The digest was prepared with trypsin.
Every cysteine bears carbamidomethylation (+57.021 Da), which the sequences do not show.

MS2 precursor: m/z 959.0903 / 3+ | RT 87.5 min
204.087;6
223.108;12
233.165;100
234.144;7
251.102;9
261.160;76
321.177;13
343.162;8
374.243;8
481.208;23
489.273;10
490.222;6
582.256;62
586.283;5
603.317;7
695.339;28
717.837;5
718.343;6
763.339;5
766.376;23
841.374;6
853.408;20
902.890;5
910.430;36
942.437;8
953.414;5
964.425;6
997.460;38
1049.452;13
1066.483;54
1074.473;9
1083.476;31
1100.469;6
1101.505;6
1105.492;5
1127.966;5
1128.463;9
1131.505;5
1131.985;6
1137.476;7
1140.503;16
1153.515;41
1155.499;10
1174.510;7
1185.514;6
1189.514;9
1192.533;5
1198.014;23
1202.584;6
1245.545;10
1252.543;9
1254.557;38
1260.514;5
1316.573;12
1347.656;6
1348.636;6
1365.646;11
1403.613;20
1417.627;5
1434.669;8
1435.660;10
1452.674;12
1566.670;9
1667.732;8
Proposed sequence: no reliable match